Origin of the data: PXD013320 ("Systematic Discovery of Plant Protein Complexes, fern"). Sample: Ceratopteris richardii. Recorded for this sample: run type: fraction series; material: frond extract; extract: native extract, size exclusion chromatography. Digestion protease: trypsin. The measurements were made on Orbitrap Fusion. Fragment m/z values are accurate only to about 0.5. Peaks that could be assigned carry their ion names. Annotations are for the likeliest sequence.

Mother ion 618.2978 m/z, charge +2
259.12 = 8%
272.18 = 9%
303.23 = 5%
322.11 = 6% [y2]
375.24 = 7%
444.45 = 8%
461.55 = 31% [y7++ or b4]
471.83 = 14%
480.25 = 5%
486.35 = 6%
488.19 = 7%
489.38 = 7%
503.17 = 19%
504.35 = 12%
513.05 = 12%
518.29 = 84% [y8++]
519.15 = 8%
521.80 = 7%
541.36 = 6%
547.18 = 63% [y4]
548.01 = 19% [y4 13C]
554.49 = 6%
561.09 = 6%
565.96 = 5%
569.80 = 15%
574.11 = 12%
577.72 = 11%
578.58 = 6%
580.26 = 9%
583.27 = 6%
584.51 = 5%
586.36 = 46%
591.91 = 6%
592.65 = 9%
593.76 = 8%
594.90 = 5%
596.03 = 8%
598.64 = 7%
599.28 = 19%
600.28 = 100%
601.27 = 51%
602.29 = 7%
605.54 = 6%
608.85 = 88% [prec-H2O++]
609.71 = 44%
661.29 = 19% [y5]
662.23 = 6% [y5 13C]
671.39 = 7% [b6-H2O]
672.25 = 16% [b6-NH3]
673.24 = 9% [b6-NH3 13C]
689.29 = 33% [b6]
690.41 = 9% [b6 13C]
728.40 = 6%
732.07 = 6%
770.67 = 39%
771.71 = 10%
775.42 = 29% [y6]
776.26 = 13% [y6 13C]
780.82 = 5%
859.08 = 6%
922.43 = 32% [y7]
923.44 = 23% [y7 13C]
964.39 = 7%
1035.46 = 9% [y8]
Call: SLIM(+15.99)NNPQM(+15.99)R (near certain, 99%)
PTMs: oxidation on M4 and oxidation on M9
Elemental formula: C49H86N16O17S2
Calculated mass: 1234.5798 Da
Mass error: +1.0 ppm
Share of listed intensity explained: 45%
Bonds covered: 6 of 9
From protein: Uncharacterized protein (KP509_21G029800, A0A8T2S8W3)